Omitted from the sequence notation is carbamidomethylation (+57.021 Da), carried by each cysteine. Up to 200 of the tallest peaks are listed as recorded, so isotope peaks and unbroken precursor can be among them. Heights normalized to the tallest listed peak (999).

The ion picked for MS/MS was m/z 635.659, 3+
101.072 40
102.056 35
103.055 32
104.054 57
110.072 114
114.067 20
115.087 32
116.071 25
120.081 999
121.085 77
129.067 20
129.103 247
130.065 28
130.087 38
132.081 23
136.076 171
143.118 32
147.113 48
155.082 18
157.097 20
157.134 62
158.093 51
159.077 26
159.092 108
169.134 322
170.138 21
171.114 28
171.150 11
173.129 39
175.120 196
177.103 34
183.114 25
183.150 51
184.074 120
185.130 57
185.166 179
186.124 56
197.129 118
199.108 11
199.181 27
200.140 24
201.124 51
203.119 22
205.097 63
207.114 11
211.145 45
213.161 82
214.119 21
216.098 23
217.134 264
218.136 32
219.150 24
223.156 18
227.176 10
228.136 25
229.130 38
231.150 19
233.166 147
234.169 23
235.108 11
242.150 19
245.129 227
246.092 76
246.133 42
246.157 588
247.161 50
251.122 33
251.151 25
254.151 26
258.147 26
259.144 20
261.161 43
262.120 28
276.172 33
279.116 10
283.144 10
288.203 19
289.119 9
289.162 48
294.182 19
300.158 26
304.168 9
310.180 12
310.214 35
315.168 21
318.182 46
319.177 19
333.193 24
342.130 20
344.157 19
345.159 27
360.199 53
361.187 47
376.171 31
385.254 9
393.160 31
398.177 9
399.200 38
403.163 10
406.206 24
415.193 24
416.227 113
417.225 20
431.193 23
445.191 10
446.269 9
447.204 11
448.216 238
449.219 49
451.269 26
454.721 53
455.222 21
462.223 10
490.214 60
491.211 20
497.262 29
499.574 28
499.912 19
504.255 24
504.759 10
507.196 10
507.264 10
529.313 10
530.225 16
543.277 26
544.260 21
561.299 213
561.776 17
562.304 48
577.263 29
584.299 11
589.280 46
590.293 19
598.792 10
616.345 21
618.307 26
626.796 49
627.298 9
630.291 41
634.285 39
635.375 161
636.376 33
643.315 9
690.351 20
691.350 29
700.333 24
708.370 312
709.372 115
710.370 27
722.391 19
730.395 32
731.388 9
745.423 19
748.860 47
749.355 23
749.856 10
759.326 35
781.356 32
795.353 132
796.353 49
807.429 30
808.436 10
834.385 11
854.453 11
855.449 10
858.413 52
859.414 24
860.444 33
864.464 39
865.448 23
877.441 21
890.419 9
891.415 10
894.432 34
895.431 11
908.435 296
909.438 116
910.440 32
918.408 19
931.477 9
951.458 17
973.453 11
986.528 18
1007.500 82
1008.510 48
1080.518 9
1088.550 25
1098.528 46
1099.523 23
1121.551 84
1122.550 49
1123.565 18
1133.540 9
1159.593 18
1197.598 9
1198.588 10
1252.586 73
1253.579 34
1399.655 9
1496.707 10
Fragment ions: y1 at 175.12 | y2 at 246.16 | y3 at 361.19 | y4 at 448.22 | y5 at 561.30 | y6 at 708.37 | y7 at 807.43 | y8 at 864.46 | b2 at 205.10 | b3 at 318.18 | b6 at 722.39 | b8 at 894.43 | b10 at 1098.53 | b11 at 1197.60 | y1-17 at 158.09 | y2-17 at 229.13 | y3-17 at 344.16 | y4-17 at 431.19 | y4-17(2+) at 216.10 | y6-18 at 690.35 | y6-17 at 691.35 | y9-18(2+) at 497.26 | b10-18 at 1080.52 | b11-18(2+) at 590.29 | a2 at 177.10 | internal GFG at 262.12 | internal FGV at 304.17 | immonium E at 102.06 | immonium F at 120.08 | immonium F 13C at 121.09 | y2 13C at 247.16 | y4 13C at 449.22 | y5 13C at 562.30 | y6 13C at 709.37 | y6 13C2 at 710.37 | y7 13C at 808.44 | b8 13C at 895.43 | b10 13C at 1099.52
Rank 1: FGIFKEDGFGVFISDAR - 0.99
Molecular formula: C90H129N21O25
Calculated mass: 1903.9468 Da
Matched intensity: 35%
Taxon: Neurospora crassa
Measured neutral mass: 1903.955 Da
Residues whose order the peaks leave open: F1-G2, F4-E6, D7-G8

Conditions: The sample was obtained from Neurospora crassa. The proteins had been digested by trypsin. Acquisition instrument: Q Exactive.